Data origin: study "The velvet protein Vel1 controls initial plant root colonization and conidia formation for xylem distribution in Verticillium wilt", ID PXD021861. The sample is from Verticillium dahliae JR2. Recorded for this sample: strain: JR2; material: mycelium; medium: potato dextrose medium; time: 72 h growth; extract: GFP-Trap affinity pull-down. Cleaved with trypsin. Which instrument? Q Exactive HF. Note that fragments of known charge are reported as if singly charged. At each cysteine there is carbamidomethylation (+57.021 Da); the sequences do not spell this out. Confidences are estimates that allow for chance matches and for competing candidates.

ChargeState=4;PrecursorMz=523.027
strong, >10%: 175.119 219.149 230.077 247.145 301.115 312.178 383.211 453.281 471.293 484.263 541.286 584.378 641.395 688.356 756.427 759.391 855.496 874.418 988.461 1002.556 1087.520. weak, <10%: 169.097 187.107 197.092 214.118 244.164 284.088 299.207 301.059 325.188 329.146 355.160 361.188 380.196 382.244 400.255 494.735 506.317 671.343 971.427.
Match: KGLTALGDVFVNDAFGTAHR, probability 99%
PTMs: none
Formula: C93H145N27O28
Intensity explained: 93%
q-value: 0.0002
Observed mass: 2088.079 Da
Order taken from the database: K1-L3, T17-A18
Labelled peaks: b8+ = 756.43, y6+ = 688.36, y5+ = 541.29, y9+ = 988.46, y7+ = 759.39, internal-VF-CO = 219.15, b5+ = 471.29, b9+ = 855.50, y8+ = 874.42, internal-NDA = 301.12, internal-ND = 230.08, y1+ = 175.12, y10+ = 1087.52, b6+ = 584.38, internal-VF = 247.15, b5-H2O+ = 453.28, b10+ = 1002.56, y2+ = 312.18, b7+ = 641.40, y4+ = 484.26, internal-VND = 329.15, b3+ = 299.21, y9-NH3+ = 971.43, b4-H2O+ = 382.24, internal-VN = 214.12, b2-NH3+ = 169.10, internal-FVN = 361.19, y7++ = 380.20, b4+ = 400.26, y9++ = 494.74